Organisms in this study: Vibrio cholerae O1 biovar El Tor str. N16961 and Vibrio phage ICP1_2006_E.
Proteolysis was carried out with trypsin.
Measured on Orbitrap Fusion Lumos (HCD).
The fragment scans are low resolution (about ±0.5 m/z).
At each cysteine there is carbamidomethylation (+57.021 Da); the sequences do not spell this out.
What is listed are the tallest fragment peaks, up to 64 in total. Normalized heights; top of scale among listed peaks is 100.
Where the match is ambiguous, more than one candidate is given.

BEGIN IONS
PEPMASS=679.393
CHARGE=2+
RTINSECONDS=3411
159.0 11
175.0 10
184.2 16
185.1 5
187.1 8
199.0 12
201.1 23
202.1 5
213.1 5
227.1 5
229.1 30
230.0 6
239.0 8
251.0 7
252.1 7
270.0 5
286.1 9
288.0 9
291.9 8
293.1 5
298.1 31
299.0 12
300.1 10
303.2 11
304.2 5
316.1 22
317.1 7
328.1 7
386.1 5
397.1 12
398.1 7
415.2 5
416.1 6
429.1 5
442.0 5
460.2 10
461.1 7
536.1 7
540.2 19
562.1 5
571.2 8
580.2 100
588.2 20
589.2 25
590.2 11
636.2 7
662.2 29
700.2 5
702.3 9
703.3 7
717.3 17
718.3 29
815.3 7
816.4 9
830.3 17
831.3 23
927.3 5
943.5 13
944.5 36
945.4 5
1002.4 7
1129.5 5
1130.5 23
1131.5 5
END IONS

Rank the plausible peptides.
VESVLIEGVERK 99%

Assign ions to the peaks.
  201.1 a(2)
  229.1 b(2)
  286.1 y(2)-NH3
  288.0 a(3)
  298.1 b(3)-H2O
  303.2 y(2)
  316.1 b(3)
  397.1 b(4)-H2O
  571.2 y(5)-NH3
  588.2 y(5)
  700.2 y(6)-NH3
  717.3 y(6)
  830.3 y(7)
  943.5 y(8)
  1129.5 y(10)

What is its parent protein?
Conserved structural protein (ORF84, F1D1A6, Vibrio phage), residues 399 to 410.

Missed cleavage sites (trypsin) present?
1, after R11.

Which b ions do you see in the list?
b2 and b3.